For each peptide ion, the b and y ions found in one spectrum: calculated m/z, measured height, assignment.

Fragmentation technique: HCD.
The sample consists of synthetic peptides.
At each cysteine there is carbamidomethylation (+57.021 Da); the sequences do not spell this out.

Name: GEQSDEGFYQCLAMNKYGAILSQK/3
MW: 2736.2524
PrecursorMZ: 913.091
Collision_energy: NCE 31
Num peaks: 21
147.1128 49 y1
187.0713 100 b2
275.1714 24 y2
315.1299 35 b3
362.2034 85 y3
475.2875 57 y4
588.3715 20 y5
659.4086 13 y6
716.4301 69 y7
798.9155 30 y14^2+
862.9448 22 y15^2+
879.4935 66 y8
944.4764 46 y16^2+
1007.5884 18 y9
1046.5214 53 y18^2+
1121.6313 35 y10
1168.5562 23 y20^2+
1212.0721 22 y21^2+
1252.6719 29 y11
1323.7090 49 y12
1436.7930 14 y13

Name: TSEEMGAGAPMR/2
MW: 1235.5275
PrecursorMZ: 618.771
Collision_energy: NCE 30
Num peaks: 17
175.1190 6 y1
189.0870 16 b2
306.1594 1 y2
318.1296 9 b3
395.6886 2 y8^2+
403.2122 28 y3
447.1722 19 b4
474.2493 9 y4
531.2708 49 y5
578.2126 2 b5
602.3079 27 y6
659.3293 100 y7
706.2712 2 b7
790.3698 57 y8
919.4124 37 y9
1048.4551 20 y10
1135.4871 2 y11

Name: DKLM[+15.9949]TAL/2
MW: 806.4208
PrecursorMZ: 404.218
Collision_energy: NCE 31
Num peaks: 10
132.1019 100 y1
203.1390 20 y2
244.1292 14 b2
252.6280 12 b4^2+
303.1518 14 b5^2+
304.1867 3 y3
357.2133 18 b3
504.2487 36 b4
605.2963 48 b5
676.3334 12 b6

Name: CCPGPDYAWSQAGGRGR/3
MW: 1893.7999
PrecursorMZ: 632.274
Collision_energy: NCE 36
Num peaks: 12
175.1190 4 y1
321.0686 12 b2
394.7097 2 y8^2+
487.7494 4 y9^2+
523.2679 7 y10^2+
604.7996 42 y11^2+
662.3130 7 y12^2+
710.8395 18 y13^2+
739.3502 29 y14^2+
787.8766 100 y15^2+
974.4915 5 y9
1045.5286 2 y10

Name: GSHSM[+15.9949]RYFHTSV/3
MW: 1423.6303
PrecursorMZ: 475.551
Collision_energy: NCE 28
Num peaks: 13
118.0863 27 y1
145.0608 12 b2
205.1183 72 y2
282.1197 19 b3
306.1660 16 y3
491.7136 23 b8^2+
528.7502 16 y8^2+
560.2431 100 b9^2+
572.2662 33 y9^2+
610.7669 24 b10^2+
640.7957 26 y10^2+
654.2830 18 b11^2+
982.4200 27 b8

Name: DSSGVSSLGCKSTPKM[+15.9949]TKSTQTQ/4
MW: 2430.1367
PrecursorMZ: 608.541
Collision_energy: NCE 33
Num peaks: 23
147.0764 100 y1
203.0663 31 b2
248.1241 23 y2
347.1198 3 b4
446.1881 1 b5
583.2977 6 y10^2+
604.6379 2 y16^3+
633.6485 3 y17^3+
633.8215 2 y11^2+
662.6592 20 y18^3+
677.3376 3 y12^2+
692.3574 5 y6
695.6820 4 y19^3+
714.6891 8 y20^3+
741.3851 5 y13^2+
743.6998 13 y21^3+
762.3631 5 b22^3+
793.4050 4 y7
821.4004 5 y14^2+
849.9111 12 y15^2+
906.4531 4 y16^2+
949.9692 4 y17^2+
993.4852 11 y18^2+

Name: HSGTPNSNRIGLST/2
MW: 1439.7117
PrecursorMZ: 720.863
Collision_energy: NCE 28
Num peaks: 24
207.0975 5 y2
225.0982 96 b2
282.1197 12 b3
383.1674 50 b4
476.2232 6 b9^2+
480.2201 2 b5
529.7831 15 y10^2+
532.7653 5 b10^2+
561.2759 7 b11^2+
580.3069 2 y11^2+
594.2631 3 b6
608.8177 4 y12^2+
617.8180 19 b12^2+
646.3882 2 y6
652.3337 13 y13^2+
661.3340 23 b13^2+
760.4312 5 y7
847.4632 8 y8
951.4391 4 b9
961.5061 5 y9
1058.5588 100 y10
1159.6066 14 y11
1216.6281 75 y12
1303.6600 51 y13